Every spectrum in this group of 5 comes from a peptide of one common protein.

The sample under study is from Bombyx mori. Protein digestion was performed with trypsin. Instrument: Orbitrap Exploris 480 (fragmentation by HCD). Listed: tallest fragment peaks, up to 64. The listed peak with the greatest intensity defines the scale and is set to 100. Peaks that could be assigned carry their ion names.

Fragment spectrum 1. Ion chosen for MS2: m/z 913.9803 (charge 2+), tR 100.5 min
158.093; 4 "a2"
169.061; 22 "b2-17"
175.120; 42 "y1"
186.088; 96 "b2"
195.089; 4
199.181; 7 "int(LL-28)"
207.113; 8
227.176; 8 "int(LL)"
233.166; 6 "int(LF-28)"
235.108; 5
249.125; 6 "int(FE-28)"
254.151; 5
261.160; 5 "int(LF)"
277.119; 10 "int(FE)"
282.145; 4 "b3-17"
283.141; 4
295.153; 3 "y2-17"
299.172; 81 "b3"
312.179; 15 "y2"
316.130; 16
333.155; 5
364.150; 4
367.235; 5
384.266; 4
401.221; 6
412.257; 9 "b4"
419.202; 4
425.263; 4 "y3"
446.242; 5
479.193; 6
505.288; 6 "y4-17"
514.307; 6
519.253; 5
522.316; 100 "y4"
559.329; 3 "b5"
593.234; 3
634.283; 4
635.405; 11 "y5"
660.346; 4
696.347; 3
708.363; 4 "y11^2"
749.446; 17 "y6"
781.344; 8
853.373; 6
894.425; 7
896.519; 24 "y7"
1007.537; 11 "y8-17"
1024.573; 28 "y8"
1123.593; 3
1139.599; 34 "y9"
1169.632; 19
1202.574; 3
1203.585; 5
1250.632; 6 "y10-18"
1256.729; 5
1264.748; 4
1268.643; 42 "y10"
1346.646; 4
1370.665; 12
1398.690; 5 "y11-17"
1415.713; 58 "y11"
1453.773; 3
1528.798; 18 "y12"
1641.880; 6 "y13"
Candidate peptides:
#1 GQLLFEDQFNIPIHR - 0.99

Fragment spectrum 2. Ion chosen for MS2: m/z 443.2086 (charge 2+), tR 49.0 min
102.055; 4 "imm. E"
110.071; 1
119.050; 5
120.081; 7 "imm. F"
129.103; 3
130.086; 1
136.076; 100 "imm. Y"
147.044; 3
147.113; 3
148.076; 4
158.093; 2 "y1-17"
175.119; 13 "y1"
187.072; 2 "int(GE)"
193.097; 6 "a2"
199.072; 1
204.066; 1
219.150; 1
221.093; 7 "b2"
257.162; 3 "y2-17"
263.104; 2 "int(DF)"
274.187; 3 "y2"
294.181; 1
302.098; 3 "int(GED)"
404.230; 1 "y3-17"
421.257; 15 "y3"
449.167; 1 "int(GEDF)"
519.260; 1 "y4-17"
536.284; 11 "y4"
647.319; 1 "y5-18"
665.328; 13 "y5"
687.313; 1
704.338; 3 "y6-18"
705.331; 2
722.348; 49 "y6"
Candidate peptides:
#1 YGEDFVR - 0.99

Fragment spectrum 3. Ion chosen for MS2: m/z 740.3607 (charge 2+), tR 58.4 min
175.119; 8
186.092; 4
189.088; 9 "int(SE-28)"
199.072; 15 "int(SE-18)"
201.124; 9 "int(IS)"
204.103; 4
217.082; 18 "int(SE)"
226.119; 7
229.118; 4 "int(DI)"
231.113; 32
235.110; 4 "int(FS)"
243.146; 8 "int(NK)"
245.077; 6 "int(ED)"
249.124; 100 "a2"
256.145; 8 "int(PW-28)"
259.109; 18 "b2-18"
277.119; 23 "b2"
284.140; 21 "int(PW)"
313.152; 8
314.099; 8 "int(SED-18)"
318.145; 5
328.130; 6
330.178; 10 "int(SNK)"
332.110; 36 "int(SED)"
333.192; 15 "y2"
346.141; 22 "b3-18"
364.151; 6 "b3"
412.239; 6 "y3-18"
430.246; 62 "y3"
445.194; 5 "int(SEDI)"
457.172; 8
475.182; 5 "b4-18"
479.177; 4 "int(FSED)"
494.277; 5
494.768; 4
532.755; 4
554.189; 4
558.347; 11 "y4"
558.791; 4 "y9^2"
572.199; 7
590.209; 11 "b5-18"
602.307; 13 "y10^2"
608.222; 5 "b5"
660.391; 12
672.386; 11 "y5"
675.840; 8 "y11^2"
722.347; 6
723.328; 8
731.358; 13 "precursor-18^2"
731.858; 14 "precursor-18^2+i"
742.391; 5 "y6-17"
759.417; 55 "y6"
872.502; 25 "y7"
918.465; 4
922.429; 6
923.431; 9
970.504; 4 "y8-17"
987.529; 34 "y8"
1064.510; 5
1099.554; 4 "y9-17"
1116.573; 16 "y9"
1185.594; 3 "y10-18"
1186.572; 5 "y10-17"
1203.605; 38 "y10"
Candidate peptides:
#1 EFSEDISNKPWK - 0.99

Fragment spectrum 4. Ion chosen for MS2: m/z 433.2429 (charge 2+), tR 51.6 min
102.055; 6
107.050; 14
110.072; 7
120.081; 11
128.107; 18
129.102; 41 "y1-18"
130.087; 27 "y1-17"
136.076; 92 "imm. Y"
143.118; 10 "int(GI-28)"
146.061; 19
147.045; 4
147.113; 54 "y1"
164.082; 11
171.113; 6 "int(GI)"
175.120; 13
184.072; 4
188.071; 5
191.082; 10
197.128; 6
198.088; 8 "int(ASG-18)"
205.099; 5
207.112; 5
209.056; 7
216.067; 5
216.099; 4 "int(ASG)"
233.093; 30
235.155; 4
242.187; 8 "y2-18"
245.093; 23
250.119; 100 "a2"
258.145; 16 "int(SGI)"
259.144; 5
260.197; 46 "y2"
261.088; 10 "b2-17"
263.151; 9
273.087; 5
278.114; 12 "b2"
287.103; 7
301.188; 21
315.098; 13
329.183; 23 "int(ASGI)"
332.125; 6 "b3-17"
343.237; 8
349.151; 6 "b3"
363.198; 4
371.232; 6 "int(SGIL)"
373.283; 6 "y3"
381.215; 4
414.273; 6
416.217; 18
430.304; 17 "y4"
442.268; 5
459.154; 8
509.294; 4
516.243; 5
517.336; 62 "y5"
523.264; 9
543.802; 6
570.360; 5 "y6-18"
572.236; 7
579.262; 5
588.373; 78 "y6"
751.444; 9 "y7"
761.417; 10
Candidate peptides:
#1 NYASGILK - 0.99

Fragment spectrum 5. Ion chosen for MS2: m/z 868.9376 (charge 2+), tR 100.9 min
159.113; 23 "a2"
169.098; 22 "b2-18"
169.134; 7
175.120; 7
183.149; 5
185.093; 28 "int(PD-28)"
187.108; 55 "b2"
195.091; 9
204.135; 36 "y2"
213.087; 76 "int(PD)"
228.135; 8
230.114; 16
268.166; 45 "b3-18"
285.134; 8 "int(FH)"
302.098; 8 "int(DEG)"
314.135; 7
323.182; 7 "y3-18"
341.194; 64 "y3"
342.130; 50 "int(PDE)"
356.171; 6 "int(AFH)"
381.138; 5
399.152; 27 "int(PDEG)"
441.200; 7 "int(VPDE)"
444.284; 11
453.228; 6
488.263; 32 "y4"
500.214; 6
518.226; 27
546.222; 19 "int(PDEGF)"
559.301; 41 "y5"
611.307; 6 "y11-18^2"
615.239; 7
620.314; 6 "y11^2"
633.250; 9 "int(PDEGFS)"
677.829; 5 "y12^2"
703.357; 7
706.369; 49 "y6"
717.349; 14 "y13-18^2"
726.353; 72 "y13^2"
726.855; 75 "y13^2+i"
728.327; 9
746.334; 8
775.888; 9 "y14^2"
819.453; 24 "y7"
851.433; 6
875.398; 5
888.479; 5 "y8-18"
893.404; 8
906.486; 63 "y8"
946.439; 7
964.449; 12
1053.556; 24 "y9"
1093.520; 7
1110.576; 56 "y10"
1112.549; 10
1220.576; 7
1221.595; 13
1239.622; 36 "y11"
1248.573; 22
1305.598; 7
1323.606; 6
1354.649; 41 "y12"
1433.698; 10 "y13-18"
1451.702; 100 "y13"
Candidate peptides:
#1 VSVPDEGFSLFAFHGK - 0.99

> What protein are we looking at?
Beta-1,3-glucan-binding protein (Q9NL89).

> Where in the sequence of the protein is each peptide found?
VSVPDEGFSLFAFHGK (34-49), GQLLFEDQFNIPIHR (183-197), YGEDFVR (241-247), NYASGILK (325-332), EFSEDISNKPWK (447-458).

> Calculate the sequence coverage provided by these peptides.
Covered residues: 58/495 (12%).